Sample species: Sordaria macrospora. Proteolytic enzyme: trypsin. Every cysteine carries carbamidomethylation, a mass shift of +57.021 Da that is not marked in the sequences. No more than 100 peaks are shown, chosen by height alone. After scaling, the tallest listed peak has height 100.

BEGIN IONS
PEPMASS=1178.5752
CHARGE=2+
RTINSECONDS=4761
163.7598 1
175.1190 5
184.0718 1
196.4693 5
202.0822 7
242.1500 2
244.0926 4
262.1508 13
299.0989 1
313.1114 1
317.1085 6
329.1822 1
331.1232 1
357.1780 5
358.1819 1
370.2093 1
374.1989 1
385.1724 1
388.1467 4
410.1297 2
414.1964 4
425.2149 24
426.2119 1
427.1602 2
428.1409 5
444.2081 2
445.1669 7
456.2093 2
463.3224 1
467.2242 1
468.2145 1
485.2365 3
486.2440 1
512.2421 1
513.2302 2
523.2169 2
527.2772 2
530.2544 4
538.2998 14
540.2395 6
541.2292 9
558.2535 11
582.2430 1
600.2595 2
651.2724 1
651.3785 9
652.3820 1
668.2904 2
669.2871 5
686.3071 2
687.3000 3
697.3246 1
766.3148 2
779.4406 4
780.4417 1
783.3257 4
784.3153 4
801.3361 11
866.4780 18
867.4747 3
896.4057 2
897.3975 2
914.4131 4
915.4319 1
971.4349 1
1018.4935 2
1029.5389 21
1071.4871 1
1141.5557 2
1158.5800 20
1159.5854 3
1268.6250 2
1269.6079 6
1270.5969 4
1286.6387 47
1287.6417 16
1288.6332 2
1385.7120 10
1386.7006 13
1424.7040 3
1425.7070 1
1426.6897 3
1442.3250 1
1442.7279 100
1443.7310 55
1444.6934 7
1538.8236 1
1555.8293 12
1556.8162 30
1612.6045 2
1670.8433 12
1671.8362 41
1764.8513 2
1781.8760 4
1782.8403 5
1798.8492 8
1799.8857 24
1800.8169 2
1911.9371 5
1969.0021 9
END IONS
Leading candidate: NSDAGLQDIGVQEYSQLLYSR [very strong, 99%]
Elemental formula: C101H158N28O37; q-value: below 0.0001; Protein match: V-type proton ATPase subunit H (SMACR_04272, A0A8S9A232); Protein positions: 173-193; Species: Sordaria macrospora; Precursor neutral mass: 2355.136 Da
Matched peaks: {"175.1190": "y1", "262.1508": "y2", "425.2149": "y3", "538.2998": "y4", "651.3785": "y5", "779.4406": "y6", "866.4780": "y7", "1029.5389": "y8", "1158.5800": "y9", "1286.6387": "y10", "1385.7120": "y11", "1442.7279": "y12", "1555.8293": "y13", "1670.8433": "y14", "1969.0021": "y17", "202.0822": "b2", "317.1085": "b3", "388.1467": "b4", "445.1669": "b5", "558.2535": "b6", "686.3071": "b7", "801.3361": "b8", "914.4131": "b9", "971.4349": "b10", "1141.5557": "y9-NH3", "1268.6250": "y10-H2O", "1269.6079": "y10-NH3", "1424.7040": "y12-H2O", "1781.8760": "y15-NH3", "184.0718": "b2-H2O", "299.0989": "b3-H2O", "427.1602": "b5-H2O", "428.1409": "b5-NH3", "540.2395": "b6-H2O", "541.2292": "b6-NH3", "668.2904": "b7-H2O", "669.2871": "b7-NH3", "783.3257": "b8-H2O", "784.3153": "b8-NH3", "896.4057": "b9-H2O", "897.3975": "b9-NH3", "1800.8169": "b17-H2O", "530.2544": "a6", "242.1500": "int LQ", "244.0926": "int QD", "329.1822": "int SQL", "331.1232": "int SDAG", "357.1780": "int LQD", "370.2093": "int AGLQ", "414.1964": "int GLQD", "358.1819": "int LQD isotope", "652.3820": "y5 isotope", "780.4417": "y6 isotope", "867.4747": "y7 isotope", "1159.5854": "y9 isotope", "1287.6417": "y10 isotope", "1425.7070": "y12-H2O isotope", "1443.7310": "y12 isotope"}